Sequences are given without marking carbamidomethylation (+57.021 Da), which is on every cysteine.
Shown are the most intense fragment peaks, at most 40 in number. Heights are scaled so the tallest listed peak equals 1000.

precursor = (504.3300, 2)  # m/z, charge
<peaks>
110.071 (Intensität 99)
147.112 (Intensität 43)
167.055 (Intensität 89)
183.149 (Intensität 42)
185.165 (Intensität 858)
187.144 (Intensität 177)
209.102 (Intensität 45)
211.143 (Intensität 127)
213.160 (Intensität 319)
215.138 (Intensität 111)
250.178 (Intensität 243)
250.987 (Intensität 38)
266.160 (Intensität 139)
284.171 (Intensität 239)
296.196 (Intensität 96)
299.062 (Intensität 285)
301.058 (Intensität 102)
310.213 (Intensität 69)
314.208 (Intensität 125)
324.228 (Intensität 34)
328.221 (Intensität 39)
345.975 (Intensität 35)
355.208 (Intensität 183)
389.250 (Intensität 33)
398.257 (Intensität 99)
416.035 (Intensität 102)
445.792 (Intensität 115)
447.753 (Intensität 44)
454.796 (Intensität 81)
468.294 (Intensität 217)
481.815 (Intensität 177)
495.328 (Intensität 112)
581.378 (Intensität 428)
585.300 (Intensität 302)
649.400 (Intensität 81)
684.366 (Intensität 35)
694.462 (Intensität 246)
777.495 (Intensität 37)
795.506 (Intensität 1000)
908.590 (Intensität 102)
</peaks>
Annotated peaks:
- y1, 147.112
- y2, 284.171
- y3, 355.208
- y4, 468.294
- y5, 581.378
- y6, 694.462
- y7, 795.506
- y7++, 398.257
- y8, 908.590
- y8++, 454.796
- b2, 213.160
- b3, 314.208
- y2-H2O, 266.160
- y7-H2O, 777.495
- y7-H2O++, 389.250
- y8-H2O++, 445.792
- b3-H2O, 296.196
- a2, 185.165
- prec-H2O++, 495.328
- internal LT-CO, 187.144
- internal AH, 209.102
- internal LT, 215.138
- internal LTI-H2O, 310.213
- internal LTI, 328.221
- imm H, 110.071
Peptide matches:
  VLTILLAHK | 90%
PTMs: none; Share of listed intensity explained: 74%; Backbone bonds with an ion: 8 of 8; Taxon: Homo sapiens; Order not fixed by the main ion series: none

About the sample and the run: The sample originates from Homo sapiens. The experiment used HCD for fragmentation.